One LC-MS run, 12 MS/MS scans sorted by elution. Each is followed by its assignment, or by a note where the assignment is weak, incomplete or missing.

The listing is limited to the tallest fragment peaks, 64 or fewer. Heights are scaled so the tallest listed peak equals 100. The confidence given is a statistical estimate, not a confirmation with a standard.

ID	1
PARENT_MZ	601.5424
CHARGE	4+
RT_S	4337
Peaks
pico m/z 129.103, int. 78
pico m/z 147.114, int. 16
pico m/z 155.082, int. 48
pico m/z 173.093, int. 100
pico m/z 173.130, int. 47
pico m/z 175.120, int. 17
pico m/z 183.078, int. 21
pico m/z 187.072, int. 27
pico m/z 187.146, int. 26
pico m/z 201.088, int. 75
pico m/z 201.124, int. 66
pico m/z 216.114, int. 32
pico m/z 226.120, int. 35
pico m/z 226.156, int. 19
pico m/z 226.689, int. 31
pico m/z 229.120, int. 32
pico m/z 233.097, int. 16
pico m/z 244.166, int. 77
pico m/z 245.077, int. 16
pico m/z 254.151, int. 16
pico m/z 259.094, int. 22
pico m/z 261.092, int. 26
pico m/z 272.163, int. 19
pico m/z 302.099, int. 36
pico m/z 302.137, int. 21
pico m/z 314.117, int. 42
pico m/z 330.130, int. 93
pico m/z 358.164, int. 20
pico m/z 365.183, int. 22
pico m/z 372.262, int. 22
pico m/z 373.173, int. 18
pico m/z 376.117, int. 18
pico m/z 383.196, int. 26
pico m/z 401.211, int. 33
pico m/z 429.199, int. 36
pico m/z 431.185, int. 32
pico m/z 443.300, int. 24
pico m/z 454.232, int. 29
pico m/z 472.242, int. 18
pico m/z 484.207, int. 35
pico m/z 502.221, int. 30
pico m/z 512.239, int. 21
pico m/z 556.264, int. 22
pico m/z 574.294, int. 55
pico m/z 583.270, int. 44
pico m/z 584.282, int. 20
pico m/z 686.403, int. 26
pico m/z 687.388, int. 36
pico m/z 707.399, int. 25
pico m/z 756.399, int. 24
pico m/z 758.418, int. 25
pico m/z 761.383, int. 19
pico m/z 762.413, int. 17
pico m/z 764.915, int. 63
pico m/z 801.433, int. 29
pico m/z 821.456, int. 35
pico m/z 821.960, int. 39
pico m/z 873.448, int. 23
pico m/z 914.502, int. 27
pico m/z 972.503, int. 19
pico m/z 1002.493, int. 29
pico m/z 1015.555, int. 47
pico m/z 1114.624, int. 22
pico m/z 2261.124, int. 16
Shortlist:
  EAMEDGEIDGNKVTLD(+57.02)WAKPK (40%)
  anything else (60%)
Ion assignments: 129.103 (y1-H2O), 147.114 (y1), 173.093 (a2), 183.078 (b2-H2O), 201.088 (b2), 226.156 (y2-H2O), 244.166 (y2), 302.099 (EDG internal), 314.117 (b3-H2O), 358.164 (EID internal), 372.262 (y3), 376.117 (MED internal), 443.300 (y4), 707.399 (y12²⁺), 756.399 (y13-NH3²⁺), 764.915 (y13²⁺), 801.433 (y6), 821.456 (y14²⁺), 821.960 (y14²⁺ M+1), 914.502 (y7), 1015.555 (y8), 1114.624 (y9)

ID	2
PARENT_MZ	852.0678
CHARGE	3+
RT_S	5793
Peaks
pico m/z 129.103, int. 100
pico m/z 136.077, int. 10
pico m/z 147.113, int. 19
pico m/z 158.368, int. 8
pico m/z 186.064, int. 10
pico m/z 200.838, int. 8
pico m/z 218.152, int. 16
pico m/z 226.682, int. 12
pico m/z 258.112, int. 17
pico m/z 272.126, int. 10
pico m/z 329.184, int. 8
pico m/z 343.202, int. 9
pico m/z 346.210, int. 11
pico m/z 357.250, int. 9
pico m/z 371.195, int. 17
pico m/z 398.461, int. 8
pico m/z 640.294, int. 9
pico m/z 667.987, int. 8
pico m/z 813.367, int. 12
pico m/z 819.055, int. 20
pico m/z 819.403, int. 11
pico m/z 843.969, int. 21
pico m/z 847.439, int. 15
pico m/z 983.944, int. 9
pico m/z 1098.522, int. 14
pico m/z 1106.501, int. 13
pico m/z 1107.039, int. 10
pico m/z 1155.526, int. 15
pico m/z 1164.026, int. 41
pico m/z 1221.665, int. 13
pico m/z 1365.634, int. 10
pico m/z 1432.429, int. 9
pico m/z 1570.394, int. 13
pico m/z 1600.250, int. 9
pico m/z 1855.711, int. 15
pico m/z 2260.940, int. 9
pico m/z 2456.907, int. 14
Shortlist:
  VKDQEEELDEQAGTIQMLEQAK with a sodium ion in place of a proton (+21.982 Da); the site is not settled (40%)
  anything else (60%)
Ion assignments: 129.103 (y1-H2O), 147.113 (y1), 218.152 (y2), 329.184 (y3-NH3), 343.202 (b3), 346.210 (y3), 371.195 (LEQ internal), 819.055 (y21³⁺), 847.439 (y7), 983.944 (b17²⁺), 1106.501 (y19²⁺), 1155.526 (y20-NH3²⁺), 1164.026 (y20²⁺)

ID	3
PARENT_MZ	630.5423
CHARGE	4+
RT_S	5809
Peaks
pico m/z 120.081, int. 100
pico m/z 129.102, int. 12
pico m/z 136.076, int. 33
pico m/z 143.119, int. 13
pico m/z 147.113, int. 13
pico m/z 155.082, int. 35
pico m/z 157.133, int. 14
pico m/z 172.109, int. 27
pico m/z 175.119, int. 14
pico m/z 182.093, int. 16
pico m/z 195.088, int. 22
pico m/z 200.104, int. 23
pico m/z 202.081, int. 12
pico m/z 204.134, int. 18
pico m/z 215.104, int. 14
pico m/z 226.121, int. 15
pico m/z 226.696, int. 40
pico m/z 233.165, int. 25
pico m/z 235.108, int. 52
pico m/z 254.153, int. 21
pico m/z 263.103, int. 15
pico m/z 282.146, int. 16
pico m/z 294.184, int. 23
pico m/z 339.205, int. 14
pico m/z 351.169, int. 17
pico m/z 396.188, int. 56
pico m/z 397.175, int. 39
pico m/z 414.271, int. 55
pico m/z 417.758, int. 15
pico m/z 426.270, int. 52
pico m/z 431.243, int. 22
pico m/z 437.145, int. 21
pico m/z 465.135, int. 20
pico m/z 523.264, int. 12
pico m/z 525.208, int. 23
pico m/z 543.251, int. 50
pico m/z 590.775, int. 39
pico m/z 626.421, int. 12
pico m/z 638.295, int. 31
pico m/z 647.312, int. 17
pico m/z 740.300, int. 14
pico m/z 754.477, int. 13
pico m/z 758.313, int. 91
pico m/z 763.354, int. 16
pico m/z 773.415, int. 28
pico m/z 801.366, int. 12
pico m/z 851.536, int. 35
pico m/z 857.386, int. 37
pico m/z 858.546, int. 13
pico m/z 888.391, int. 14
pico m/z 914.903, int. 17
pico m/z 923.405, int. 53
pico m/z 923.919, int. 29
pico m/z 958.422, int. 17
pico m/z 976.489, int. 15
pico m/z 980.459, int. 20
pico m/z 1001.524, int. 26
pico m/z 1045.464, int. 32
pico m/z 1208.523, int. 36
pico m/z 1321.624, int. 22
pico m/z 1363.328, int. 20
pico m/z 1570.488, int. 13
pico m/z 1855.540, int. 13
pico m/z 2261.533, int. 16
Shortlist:
  QAVDFLSNEGHIYSTVD(-18.01)DDHFK (30%)
  QAVDFLSNEGHIYSTVDD(-18.01)DHFK (30%)
  QAVDFLSNEGHIYSTVDDD(-18.01)HFK (30%)
Too few site-determining ions to place the modification firmly.
Ion assignments for the leading candidate: 120.081 (immonium F), 129.102 (y1-H2O), 136.076 (immonium Y), 147.113 (y1), 172.109 (a2), 182.093 (b2-H2O), 195.088 (GH internal), 200.104 (b2), 202.081 (SN internal), 215.104 (VD internal), 235.108 (DF-CO internal), 263.103 (DF internal), 282.146 (b3-NH3), 294.184 (y2), 396.188 (b4-H2O), 397.175 (b4-NH3), 431.243 (y3), 543.251 (b5-H2O), 590.775 (b11-H2O²⁺), 647.312 (b12-H2O²⁺), 740.300 (y6-H2O), 758.313 (y6), 857.386 (y7), 914.903 (y16-NH3²⁺), 923.405 (y16²⁺), 958.422 (y8), 1045.464 (y9), 1208.523 (y10), 1321.624 (y11)

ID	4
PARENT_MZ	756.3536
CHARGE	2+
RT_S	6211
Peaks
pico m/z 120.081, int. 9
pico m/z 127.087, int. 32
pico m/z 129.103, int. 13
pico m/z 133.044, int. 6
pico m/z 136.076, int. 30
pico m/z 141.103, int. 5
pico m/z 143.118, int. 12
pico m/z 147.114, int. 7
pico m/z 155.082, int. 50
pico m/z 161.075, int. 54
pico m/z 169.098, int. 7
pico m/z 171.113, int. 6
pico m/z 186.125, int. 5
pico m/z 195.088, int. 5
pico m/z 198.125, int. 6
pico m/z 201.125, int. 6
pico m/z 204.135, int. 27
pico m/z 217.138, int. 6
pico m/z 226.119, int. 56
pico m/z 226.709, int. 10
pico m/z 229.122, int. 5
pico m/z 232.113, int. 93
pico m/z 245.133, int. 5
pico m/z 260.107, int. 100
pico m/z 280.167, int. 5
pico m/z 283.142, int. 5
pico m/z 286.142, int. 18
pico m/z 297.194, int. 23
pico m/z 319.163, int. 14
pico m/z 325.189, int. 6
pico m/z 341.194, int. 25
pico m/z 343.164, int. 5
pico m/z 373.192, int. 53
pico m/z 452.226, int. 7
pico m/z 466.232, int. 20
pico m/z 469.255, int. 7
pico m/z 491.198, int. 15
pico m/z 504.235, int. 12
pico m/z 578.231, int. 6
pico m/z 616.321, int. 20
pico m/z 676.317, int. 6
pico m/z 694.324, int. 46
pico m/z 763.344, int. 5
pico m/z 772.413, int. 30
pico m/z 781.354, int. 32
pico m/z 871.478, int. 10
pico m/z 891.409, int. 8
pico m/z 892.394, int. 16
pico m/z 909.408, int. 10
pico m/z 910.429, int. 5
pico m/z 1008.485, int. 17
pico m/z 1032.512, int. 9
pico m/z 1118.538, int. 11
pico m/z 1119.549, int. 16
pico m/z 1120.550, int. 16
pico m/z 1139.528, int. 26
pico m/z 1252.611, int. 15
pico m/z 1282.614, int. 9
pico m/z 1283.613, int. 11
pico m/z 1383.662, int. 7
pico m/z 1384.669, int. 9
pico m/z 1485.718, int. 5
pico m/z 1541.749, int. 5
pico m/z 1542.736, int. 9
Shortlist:
  (+57.02)-MAIMVQSPMFDGK (70%)
  M(+57.02)AIMVQSPMFDGK (5%)
  anything else (25%)
Too few site-determining ions to place the modification firmly.
Ion assignments for the leading candidate: 120.081 (immonium F), 129.103 (y1-H2O), 147.114 (y1), 161.075 (a1), 186.125 (y2-H2O), 204.135 (y2), 217.138 (IM-CO internal), 232.113 (a2), 245.133 (IM internal), 260.107 (b2), 319.163 (y3), 373.192 (b3), 466.232 (y4), 491.198 (PMFD internal), 504.235 (b4), 676.317 (y6-H2O), 694.324 (y6), 763.344 (y7-H2O), 781.354 (y7), 891.409 (y8-H2O), 892.394 (y8-NH3), 909.408 (y8), 1008.485 (y9), 1139.528 (y10), 1252.611 (y11)

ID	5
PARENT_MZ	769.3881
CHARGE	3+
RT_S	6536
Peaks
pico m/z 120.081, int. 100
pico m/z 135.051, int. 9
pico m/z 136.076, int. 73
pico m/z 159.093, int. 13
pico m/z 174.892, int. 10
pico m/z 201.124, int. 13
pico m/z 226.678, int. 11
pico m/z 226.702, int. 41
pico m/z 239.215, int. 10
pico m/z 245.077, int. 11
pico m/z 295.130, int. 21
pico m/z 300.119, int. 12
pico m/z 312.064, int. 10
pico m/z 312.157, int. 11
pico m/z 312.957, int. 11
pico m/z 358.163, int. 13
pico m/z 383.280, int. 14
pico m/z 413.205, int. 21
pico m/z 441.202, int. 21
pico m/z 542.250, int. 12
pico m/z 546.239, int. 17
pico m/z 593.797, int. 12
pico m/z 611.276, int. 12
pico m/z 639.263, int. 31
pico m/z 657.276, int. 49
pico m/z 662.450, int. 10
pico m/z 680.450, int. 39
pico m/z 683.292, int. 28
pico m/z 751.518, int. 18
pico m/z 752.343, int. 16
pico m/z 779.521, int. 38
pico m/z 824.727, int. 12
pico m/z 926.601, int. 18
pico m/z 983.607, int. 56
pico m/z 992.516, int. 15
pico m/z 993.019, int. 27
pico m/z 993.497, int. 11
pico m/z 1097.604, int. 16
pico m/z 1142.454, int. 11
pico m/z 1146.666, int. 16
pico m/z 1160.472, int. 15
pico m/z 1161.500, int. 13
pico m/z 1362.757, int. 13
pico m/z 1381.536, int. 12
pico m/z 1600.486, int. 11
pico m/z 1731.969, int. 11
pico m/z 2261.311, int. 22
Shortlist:
  IIRPLSVFGYTDNFHGGHFE (90%)
Chemical formula: C108H152N28O29 | Monoisotopic mass: 2305.1280 Da | Stretches of unproven order: I1-R3, P4-S6, T11-D12, N13-F14, G16-H18, F19-E20
Ion assignments: 120.081 (immonium F), 136.076 (immonium Y), 201.124 (LS internal), 295.130 (y2), 383.280 (b3), 546.239 (y5), 662.450 (b6-H2O), 680.450 (b6), 683.292 (y6), 751.518 (a7), 779.521 (b7), 926.601 (b8), 983.607 (b9), 1142.454 (y10-H2O), 1146.666 (b10), 1160.472 (y10), 1362.757 (b12)

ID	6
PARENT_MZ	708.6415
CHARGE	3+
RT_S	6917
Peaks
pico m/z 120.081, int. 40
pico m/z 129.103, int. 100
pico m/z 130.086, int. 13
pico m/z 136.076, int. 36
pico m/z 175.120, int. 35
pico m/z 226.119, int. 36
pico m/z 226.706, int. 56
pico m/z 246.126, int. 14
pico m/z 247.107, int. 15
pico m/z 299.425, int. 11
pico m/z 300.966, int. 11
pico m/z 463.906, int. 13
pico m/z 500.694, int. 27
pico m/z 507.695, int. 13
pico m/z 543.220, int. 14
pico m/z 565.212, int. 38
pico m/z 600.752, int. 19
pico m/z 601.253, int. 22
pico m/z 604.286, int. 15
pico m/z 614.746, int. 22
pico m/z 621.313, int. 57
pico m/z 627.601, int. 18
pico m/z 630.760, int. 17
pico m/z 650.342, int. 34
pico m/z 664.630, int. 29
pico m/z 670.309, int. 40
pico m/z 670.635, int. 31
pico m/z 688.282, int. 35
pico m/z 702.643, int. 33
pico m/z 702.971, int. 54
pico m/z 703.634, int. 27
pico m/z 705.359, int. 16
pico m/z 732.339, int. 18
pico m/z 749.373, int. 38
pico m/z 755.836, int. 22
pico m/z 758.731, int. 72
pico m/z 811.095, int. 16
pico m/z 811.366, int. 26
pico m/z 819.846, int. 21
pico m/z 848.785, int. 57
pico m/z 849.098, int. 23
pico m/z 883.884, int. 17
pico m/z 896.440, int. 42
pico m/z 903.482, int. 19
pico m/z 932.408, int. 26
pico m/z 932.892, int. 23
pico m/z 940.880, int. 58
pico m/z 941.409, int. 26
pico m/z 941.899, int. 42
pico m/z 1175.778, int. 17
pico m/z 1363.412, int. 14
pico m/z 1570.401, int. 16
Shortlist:
  DKNEQAFEEVFQNANFR and a calcium ion in place of two protons (+37.947 Da), position not fixed by the fragments (90%)
Ion assignments: 120.081 (immonium F), 175.120 (y1), 226.119 (b2-H2O), 500.694 (b8²⁺), 565.212 (b9²⁺), 604.286 (y5-NH3), 614.746 (b10²⁺), 621.313 (y5), 627.601 (y15³⁺), 688.282 (b11²⁺), 702.643 (prec-H2O³⁺), 702.971 (prec-NH3³⁺), 732.339 (y6-NH3), 749.373 (y6), 883.884 (y14²⁺), 896.440 (y7)

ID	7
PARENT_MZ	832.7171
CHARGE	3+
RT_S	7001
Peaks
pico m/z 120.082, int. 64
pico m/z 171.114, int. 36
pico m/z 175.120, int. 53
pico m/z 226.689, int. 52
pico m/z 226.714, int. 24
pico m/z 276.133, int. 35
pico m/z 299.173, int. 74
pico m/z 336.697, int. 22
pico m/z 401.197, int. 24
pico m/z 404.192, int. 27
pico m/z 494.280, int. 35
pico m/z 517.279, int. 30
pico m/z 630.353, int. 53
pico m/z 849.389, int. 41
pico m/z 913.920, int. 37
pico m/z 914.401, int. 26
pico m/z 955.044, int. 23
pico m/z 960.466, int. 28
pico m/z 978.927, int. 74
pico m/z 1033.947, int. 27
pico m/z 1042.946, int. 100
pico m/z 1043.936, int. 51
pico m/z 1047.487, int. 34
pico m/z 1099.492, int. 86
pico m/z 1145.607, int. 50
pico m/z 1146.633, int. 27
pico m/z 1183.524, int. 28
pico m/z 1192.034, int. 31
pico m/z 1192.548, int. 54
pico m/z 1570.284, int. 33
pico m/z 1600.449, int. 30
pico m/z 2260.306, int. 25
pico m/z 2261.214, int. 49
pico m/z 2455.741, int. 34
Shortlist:
  LGQLEEELEEEQSNSELLNDR + a sodium ion in place of a proton (+21.982 Da) (site open) (90%)
Ion assignments: 171.114 (b2), 175.120 (y1), 299.173 (b3), 404.192 (y3), 517.279 (y4), 630.353 (y5), 849.389 (y14²⁺), 913.920 (y15²⁺), 960.466 (y8), 1033.947 (y17-H2O²⁺), 1042.946 (y17²⁺), 1047.487 (y9), 1099.492 (y18²⁺), 1183.524 (y20-NH3²⁺), 1192.034 (y20²⁺), 1192.548 (b10)

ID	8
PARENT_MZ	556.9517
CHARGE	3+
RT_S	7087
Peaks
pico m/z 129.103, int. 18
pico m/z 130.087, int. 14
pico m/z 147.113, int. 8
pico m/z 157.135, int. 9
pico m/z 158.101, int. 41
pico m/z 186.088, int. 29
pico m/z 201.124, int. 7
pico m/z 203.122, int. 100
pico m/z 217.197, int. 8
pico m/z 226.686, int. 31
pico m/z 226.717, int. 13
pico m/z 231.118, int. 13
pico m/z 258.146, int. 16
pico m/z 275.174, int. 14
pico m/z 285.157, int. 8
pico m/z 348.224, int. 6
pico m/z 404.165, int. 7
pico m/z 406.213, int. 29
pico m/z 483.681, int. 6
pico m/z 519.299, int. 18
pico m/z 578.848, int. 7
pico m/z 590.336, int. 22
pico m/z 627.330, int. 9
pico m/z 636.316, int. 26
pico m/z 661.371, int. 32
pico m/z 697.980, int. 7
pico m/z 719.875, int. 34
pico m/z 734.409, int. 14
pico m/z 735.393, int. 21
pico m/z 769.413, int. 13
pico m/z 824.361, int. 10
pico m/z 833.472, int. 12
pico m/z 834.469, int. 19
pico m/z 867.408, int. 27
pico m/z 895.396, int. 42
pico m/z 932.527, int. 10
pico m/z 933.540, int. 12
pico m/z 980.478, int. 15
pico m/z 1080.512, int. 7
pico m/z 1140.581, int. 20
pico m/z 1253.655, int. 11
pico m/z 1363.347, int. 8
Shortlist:
  MVGQLSEGAIAAIMQK with a sodium ion in place of a proton (+21.982 Da) (unlocalised) (90%)
Ion assignments: 129.103 (y1-H2O), 130.087 (y1-NH3), 147.113 (y1), 186.088 (GQ internal), 201.124 (LS internal), 203.122 (a2), 231.118 (b2), 258.146 (y2-NH3), 275.174 (y2), 285.157 (VGQ internal), 406.213 (y3), 519.299 (y4), 590.336 (y5), 627.330 (y12²⁺), 661.371 (y6), 719.875 (y14²⁺), 769.413 (y15²⁺), 824.361 (b8), 867.408 (a9), 895.396 (b9), 1140.581 (y11), 1253.655 (y12)

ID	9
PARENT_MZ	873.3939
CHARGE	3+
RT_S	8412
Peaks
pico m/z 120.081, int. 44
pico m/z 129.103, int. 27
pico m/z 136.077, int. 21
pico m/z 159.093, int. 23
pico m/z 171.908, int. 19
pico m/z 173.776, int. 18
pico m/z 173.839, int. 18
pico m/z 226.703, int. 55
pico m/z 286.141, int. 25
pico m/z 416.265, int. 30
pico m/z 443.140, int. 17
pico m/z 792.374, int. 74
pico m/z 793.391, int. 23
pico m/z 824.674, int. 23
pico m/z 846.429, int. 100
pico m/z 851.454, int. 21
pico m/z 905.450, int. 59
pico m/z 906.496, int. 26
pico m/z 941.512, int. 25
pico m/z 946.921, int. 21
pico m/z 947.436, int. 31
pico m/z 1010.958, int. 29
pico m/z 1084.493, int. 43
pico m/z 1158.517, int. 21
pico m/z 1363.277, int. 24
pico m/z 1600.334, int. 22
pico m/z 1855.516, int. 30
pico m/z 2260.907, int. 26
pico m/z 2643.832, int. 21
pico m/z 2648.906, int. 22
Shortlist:
  TTTFFQFC(+57.02)NADSGTLLC(+57.02)TDVAAR + a sodium ion in place of a proton (+21.982 Da) (site open) (40%)
  anything else (60%)
Ion assignments: 120.081 (immonium F), 286.141 (b3-H2O), 416.265 (y4), 792.374 (y7), 905.450 (y8), 946.921 (y17²⁺), 1010.958 (y18²⁺), 1084.493 (y19²⁺)

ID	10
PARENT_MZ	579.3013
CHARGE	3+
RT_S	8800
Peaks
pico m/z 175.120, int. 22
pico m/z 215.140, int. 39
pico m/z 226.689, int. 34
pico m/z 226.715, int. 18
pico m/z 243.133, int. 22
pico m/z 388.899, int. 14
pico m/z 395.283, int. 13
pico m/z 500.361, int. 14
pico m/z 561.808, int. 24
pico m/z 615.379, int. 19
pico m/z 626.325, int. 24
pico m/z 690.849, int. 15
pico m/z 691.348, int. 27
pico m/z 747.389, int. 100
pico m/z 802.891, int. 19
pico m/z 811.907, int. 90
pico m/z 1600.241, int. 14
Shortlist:
  IELEEMGPSLDLVLR with a sodium ion in place of a proton (+21.982 Da) (unlocalised) (90%)
Ion assignments: 175.120 (y1), 215.140 (a2), 243.133 (b2), 500.361 (y4), 561.808 (y10²⁺), 626.325 (y11²⁺), 690.849 (y12²⁺), 747.389 (y13²⁺), 802.891 (y14-H2O²⁺), 811.907 (y14²⁺)

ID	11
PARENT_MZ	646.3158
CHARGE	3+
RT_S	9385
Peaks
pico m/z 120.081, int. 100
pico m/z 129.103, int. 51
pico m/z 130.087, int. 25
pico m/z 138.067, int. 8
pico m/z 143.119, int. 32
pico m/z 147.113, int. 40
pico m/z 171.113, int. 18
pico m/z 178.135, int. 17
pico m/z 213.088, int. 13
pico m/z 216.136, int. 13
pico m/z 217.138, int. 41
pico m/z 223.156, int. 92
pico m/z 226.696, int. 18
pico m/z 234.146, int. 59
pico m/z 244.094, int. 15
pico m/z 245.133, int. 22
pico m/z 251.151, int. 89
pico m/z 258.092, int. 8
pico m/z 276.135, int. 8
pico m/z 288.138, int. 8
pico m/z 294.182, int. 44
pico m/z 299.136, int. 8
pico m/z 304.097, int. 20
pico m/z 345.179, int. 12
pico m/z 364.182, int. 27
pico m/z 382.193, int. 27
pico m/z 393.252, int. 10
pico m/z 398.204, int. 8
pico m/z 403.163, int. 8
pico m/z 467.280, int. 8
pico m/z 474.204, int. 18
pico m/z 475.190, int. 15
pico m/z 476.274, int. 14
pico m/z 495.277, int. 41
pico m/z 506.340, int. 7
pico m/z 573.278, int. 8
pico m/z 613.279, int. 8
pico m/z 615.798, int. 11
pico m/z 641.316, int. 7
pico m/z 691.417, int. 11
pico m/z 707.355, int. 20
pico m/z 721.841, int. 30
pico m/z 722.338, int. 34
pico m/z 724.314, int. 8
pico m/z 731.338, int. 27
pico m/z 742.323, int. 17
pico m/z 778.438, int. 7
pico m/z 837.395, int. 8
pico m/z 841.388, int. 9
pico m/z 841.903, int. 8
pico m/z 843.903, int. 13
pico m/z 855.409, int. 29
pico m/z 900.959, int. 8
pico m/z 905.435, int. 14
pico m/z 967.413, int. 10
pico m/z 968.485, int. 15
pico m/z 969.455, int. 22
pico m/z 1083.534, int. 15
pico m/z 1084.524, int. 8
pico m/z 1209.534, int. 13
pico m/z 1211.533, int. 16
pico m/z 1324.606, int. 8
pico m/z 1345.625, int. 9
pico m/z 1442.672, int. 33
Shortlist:
  HLMLPDFDLLEDIESK with a sodium ion in place of a proton (+21.982 Da) (unlocalised) (90%)
Ion assignments: 120.081 (immonium F), 129.103 (y1-H2O), 130.087 (y1-NH3), 147.113 (y1), 213.088 (PD internal), 216.136 (y2-H2O), 217.138 (LM-CO internal), 223.156 (a2), 234.146 (y2), 245.133 (LM internal), 251.151 (b2), 345.179 (y3-H2O), 364.182 (b3-H2O), 382.193 (b3), 467.280 (a4), 476.274 (y4), 495.277 (b4), 613.279 (y5), 615.798 (y10²⁺), 707.355 (b6), 721.841 (y12²⁺), 722.338 (b12-H2O²⁺), 724.314 (y6-H2O), 731.338 (b12²⁺), 742.323 (y6), 837.395 (y7-H2O), 843.903 (y14²⁺), 855.409 (y7), 968.485 (y8), 969.455 (b8), 1083.534 (y9), 1345.625 (y11), 1442.672 (y12)

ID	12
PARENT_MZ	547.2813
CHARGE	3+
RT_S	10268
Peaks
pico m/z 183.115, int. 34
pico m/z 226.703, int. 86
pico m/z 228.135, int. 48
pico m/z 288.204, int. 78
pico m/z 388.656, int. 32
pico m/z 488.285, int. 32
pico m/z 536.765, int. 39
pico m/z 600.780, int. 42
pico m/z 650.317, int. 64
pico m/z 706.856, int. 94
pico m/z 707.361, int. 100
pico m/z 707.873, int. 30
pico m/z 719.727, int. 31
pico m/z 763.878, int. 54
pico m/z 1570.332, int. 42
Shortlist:
  LNLVEAFVEDAELR, carrying a sodium ion in place of a proton (+21.982 Da) at an undetermined site (40%)
  anything else (60%)
Ion assignments: 228.135 (b2), 288.204 (y2), 488.285 (y4), 600.780 (y10²⁺), 650.317 (y11²⁺), 706.856 (y12²⁺), 707.361 (y12²⁺ M+1), 763.878 (y13²⁺)

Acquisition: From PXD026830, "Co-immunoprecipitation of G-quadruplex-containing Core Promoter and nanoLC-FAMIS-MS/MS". The sample was obtained from Homo sapiens. The study asks how G-quadruplex structures in core promoter DNA influence transcription by identifying nuclear proteins that bind a biotin-labeled G4-forming core promoter DNA. Pull-downs with HEK293T nuclear extract were done with or without the G4-stabilizing ligand TMPyP4 (20 µM). Sample conditions: strain: HEK293T; material: nuclear extract; extract: pull-down with biotinylated G4-containing core promoter DNA; treatment: vehicle (DMSO). The proteins had been digested by trypsin. Instrument = Orbitrap Exploris 480; fragmentation = HCD.